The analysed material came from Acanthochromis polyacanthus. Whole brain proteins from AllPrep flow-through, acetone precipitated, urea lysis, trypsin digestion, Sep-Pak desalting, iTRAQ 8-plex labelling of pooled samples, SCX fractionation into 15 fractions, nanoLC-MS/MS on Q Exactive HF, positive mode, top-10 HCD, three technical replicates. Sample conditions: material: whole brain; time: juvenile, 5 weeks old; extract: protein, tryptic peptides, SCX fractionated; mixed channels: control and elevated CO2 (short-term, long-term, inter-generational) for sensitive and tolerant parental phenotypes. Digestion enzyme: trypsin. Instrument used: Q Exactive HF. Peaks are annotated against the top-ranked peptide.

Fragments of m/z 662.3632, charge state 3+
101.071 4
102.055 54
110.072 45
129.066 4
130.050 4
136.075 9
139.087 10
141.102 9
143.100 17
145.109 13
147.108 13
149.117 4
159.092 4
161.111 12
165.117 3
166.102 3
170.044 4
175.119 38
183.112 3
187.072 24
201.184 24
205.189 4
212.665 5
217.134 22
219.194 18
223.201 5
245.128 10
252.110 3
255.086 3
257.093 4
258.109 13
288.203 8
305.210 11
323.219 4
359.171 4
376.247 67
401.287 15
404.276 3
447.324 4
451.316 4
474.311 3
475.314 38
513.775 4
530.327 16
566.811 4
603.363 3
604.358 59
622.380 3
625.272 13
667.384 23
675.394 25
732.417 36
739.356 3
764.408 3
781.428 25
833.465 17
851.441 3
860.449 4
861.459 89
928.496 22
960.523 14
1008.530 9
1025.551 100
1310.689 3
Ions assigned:
- 175.12: y1
- 288.20: y2
- 401.29: y3
- 530.33: y4
- 667.38: y5
- 781.43: y6
- 928.50: y7
- 1025.55: y8
- 1310.69: y11
- 376.25: b1
- 475.31: b2
- 604.36: b3
- 675.39: b4
- 732.42: b5
- 861.46: b6
- 960.52: b7
- 764.41: y6-NH3
- 1008.53: y8-NH3
- 447.32: a2
- 833.47: a6
- 101.07: int AG-CO
- 129.07: int AG
- 187.07: int GE
- 217.13: int PF-CO
- 245.13: int PF
- 252.11: int NH
- 258.11: int EAG
- 359.17: int PFN
- 625.27: int PFNHE
- 102.06: E immonium
- 110.07: H immonium
- 305.21: tag ion
Top hit: (+304.21)-AVEAGEVPFNHEILR (secure, 99%)
Modifications: an iTRAQ 8-plex tag on the N-terminus
Elemental formula: C82[13C]7H141N24[15N]O26
Calculated monoisotopic mass: 1984.0685 Da
Precursor error: -0.4 ppm
Matched intensity: 80%
Bond coverage: 14 of 14
Protein: COP9 signalosome complex subunit 6 (A0A3Q1EUM4)
Protein positions: 233-247
Order taken from the database: none